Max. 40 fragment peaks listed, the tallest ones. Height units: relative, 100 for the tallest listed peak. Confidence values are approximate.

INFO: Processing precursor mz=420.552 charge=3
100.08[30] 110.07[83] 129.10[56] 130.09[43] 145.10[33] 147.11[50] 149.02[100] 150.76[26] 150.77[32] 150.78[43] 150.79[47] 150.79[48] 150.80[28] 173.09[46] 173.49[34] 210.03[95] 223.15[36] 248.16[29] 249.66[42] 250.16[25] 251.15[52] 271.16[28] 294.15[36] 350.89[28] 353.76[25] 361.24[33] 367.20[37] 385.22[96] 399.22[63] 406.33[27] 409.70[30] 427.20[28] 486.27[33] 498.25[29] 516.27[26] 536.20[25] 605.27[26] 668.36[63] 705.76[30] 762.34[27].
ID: RLDM[Oxidation]TEHITK (0.99)
PTMs: oxidation on M4
Share of listed intensity explained: 31%
Bond coverage: 5 of 9
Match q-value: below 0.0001
Protein: Porphobilinogen deaminase, chloroplastic (CHLRE_16g663900v5, A8JFB1)
Position in protein: 217-226
Precursor neutral mass: 1258.634 Da
Residues the ladder does not order: R1-D3, M4-E6
Peak labels: 110.07 immonium H, 129.10 y1-H2O, 130.09 y1-NH3, 147.11 y1, 248.16 y2, 249.66 y4^2+, 361.24 y3, 385.22 b3, 399.22 prec-CH4SO^3+, 762.34 b6

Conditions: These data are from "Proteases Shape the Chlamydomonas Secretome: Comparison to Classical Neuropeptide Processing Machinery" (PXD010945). The sample derives from Chlamydomonas reinhardtii. Experimental condition: material: soluble secretome of mating gametes; extract: SDS-PAGE gel slice, tryptic digest. The enzyme used for digestion was trypsin. Instrument | Orbitrap Fusion.